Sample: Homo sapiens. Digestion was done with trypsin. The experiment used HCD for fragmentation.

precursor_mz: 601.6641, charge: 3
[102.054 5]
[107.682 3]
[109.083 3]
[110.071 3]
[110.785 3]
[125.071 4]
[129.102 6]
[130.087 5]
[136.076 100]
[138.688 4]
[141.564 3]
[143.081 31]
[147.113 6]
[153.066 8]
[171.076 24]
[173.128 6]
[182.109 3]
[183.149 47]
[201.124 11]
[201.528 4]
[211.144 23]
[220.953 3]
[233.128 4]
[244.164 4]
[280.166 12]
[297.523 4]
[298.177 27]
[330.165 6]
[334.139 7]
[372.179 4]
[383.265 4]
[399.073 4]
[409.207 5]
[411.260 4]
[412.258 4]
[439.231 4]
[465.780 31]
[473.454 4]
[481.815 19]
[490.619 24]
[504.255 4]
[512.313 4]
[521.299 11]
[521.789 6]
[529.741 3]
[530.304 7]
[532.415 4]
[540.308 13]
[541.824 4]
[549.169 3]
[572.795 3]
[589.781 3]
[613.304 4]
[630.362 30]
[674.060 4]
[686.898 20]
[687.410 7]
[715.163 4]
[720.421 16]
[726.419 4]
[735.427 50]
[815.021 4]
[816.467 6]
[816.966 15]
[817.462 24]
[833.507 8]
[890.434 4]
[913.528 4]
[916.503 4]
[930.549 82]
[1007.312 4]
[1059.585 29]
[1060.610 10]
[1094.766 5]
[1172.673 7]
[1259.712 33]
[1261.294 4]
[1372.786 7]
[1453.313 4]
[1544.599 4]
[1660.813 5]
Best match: [Acetyl]-GAYPLSIEPIGVRFNK (almost certain)
Modifications: acetylation on the N-terminus
Elemental formula: C84H131N21O23
Cleavages seen: 10 of 15
Order not fixed by the main ion series: G1-A2, G11-N15
Peaks accounted for: 102.054 imm. E, 129.102 y1-H2O, 130.087 y1-NH3, 136.076 imm. Y, 143.081 a2, 147.113 y1, 153.066 b2-H2O, 171.076 b2, 173.128 int(LS-CO), 183.149 int(PL-CO), 201.124 int(LS), 211.144 int(PL), 280.166 int(PLS-H2O), 298.177 int(PLS), 330.165 int(SIE), 334.139 b3, 411.260 int(PLSI), 465.780 y8^2, 490.619 y13^3, 521.299 y9-H2O^2, 521.789 y9-NH3^2, 530.304 y9^2, 613.304 b6-H2O, 630.362 y11^2, 686.898 y12^2, 720.421 y6, 726.419 y13-H2O^2, 735.427 y13^2, 816.467 y7-NH3, 816.966 y14^2, 817.462 y14^2 iso1, 833.507 y7, 913.528 y8-NH3, 930.549 y8, 1059.585 y9, 1172.673 y10, 1259.712 y11, 1372.786 y12